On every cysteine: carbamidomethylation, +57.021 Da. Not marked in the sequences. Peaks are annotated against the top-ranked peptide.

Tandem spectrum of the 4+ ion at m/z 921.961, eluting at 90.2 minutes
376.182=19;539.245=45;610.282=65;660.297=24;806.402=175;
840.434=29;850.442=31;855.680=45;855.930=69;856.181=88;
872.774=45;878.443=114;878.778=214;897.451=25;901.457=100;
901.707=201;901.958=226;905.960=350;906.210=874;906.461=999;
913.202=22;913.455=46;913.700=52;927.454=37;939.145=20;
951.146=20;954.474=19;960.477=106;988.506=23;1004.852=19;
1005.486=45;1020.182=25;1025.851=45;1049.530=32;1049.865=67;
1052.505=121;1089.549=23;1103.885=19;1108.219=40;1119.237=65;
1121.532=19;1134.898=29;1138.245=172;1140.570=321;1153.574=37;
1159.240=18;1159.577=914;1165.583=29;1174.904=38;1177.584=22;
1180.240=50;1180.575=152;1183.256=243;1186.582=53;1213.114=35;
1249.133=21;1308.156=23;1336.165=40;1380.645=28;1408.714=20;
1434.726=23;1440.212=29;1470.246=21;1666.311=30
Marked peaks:
y3	376.182
y4	539.245
y5	610.282
int. PVAYND	660.297
y7	806.402
y30++++	855.680
y30++++ isotope	855.930
y30++++ 2nd isotope	856.181
b24+++	878.443
b24+++ isotope	878.778
prec-CH4SO++++	905.960
prec-CH4SO++++ isotope	906.210
prec-CH4SO++++ 2nd isotope	906.461
b25+++	927.454
b26+++	960.477
y9-CH4SO	988.506
b28+++	1025.851
b29+++	1049.530
b29+++ isotope	1049.865
y9	1052.505
b30+++	1103.885
y29+++	1108.219
y30+++	1140.570
y31+++	1159.577
b32+++	1180.240
b32+++ isotope	1180.575
y32+++	1183.256
b24-H2O++	1308.156
y24++	1380.645
b26++	1440.212
Putative peptide: HAGPPVLPRPSSTFNTVSRPQYQDM(ox)VPVAYNDK
Confidence: 90%
Modifications: oxidation on M25; Elemental formula: C163H250N46O50S; Monoisotopic mass: 3683.8155 Da; Share of listed intensity explained: 77%; From protein: E3 ubiquitin-protein ligase HECW2 (Hecw2, Q6I6G8); Organism: Mus musculus; Measured neutral mass: 3683.815 Da; Residues whose order the peaks leave open: P5-R9, P10-D24, P27-V28, N31-D32

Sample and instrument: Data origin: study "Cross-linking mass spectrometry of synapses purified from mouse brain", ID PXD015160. The analysed material came from Mus musculus. Recorded for this sample: material: hippocampal synaptosomes; treatment: DSSO cross-linking. Enzyme used for proteolysis: trypsin. Instrument = LTQ Orbitrap; fragmentation = CID.